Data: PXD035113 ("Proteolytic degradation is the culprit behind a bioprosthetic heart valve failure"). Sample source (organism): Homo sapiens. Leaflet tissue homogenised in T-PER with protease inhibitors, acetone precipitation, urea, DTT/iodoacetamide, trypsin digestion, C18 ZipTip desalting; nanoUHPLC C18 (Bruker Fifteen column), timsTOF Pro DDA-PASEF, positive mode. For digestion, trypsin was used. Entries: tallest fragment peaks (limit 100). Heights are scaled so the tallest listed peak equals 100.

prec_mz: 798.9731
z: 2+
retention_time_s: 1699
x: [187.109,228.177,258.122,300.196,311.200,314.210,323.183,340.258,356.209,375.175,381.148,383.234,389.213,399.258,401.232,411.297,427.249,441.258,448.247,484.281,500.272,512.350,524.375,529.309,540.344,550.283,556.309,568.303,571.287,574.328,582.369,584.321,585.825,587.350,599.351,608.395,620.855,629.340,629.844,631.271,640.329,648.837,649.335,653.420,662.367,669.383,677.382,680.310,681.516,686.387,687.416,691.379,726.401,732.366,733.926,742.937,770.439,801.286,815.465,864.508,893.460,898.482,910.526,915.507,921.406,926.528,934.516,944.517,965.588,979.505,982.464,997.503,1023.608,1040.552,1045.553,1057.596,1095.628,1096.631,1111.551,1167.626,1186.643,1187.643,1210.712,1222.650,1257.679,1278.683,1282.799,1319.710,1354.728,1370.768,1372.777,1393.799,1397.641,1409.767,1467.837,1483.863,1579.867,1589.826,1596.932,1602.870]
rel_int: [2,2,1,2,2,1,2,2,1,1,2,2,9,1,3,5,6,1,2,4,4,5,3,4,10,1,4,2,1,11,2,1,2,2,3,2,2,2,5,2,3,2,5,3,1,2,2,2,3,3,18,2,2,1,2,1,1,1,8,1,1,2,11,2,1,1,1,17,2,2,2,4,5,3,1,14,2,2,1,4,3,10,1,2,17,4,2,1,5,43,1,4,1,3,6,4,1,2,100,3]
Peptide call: ILLAELEQLK[Carbamidomethyl]GQGK [75%]; alternatively none of these [25%]
Fragment ions:
187.109 → y(2)-NH3
340.258 → b(3)
389.213 → y(4)
411.297 → b(4)
529.309 → y(9)^2
540.344 → b(5)
556.309 → int. EQLK[Carbamidomethyl]
574.328 → y(5)
629.340 → y(11)^2
653.420 → b(6)
677.382 → y(12)-NH3^2
687.416 → y(6)
733.926 → y(13)-NH3^2
815.465 → y(7)
910.526 → b(8)
944.517 → y(8)
1023.608 → b(9)
1057.596 → y(9)
1186.643 → y(10)
1257.679 → y(11)
1370.768 → y(12)
1393.799 → b(12)
1483.863 → y(13)
1596.932 → parent